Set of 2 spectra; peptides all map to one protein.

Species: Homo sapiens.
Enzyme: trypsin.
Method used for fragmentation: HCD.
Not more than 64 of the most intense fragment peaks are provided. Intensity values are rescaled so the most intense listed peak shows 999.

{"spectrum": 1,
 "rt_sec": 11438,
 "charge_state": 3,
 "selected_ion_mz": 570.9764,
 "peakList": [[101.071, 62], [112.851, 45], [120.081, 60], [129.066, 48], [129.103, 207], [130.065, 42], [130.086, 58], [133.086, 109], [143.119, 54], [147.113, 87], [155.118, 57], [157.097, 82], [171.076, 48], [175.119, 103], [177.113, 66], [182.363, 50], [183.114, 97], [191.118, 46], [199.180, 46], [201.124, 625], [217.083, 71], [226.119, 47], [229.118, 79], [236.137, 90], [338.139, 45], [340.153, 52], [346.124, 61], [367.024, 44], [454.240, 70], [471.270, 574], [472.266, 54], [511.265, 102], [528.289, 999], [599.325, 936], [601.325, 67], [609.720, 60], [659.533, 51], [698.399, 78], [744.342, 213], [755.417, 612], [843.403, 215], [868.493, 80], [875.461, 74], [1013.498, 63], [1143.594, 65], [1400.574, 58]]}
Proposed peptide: N(+0.98)ITDELGVLGVAGPQAR
Assignment confidence: 99%
Other contenders: nothing close
Explained peaks:
- y1, 175.119
- y4, 471.270
- y4++, 236.137
- y5, 528.289
- y6, 599.325
- y7, 698.399
- y8, 755.417
- y9, 868.493
- b2, 229.118
- b7, 744.342
- b8, 843.403
- y4-NH3, 454.240
- y5-NH3, 511.265
- a2, 201.124
- int. AG, 129.066
- int. GV-CO, 129.103
- int. GV, 157.097
- int. TD, 217.083
- int. PQ, 226.119
- int. TDE, 346.124
- imm Q, 101.071

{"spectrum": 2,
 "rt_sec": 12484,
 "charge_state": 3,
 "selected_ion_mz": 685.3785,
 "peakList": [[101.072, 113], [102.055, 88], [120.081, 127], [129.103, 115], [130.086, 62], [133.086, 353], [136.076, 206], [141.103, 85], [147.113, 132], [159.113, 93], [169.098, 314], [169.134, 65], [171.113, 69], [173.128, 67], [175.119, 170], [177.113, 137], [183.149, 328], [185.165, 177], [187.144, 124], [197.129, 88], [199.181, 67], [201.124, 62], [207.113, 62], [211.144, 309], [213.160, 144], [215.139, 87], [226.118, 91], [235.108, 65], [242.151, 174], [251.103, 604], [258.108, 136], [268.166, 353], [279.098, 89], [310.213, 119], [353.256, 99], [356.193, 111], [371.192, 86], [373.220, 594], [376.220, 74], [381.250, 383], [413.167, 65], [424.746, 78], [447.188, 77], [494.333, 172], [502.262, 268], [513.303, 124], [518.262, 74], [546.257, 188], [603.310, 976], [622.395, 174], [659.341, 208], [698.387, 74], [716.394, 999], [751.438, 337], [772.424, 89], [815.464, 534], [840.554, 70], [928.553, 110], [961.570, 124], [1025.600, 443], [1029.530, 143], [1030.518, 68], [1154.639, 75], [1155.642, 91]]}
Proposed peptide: N(+0.98)YPAVIIQEPLVLTEPTR
Assignment confidence: 99%
Other contenders: nothing close
Explained peaks:
- y1, 175.119
- y3, 373.220
- y4, 502.262
- y5, 603.310
- y6, 716.394
- y7, 815.464
- y8, 928.553
- y9, 1025.600
- y9++, 513.303
- y10, 1154.639
- b2, 279.098
- b4, 447.188
- b5, 546.257
- b6, 659.341
- b7, 772.424
- b9, 1029.530
- y3-NH3, 356.193
- a2, 251.103
- a5, 518.262
- int. PA-CO, 141.103
- int. PA, 169.098
- int. AV, 171.113
- int. PL-CO, 183.149
- int. VI-CO, 185.165
- int. LT-CO, 187.144
- int. LT-H2O, 197.129
- int. PL, 211.144
- int. VI, 213.160
- int. LT, 215.139
- int. IQ, 242.151
- int. QE, 258.108
- int. PAV, 268.166
- int. PLV, 310.213
- int. IQE, 371.192
- int. PAVI, 381.250
- int. PAVII, 494.333
- int. PAVIIQ, 622.395
- imm Q, 101.072
- imm E, 102.055
- imm Y, 136.076
- y10 isotope, 1155.642

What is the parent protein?
Dimethylglycine dehydrogenase, mitochondrial (DMGDH, Q9UI17).

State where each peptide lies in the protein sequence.
NITDELGVLGVAGPQAR (622-638), NYPAVIIQEPLVLTEPTR (837-854).

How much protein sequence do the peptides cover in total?
Coverage: 35 of 866 residues, 4%.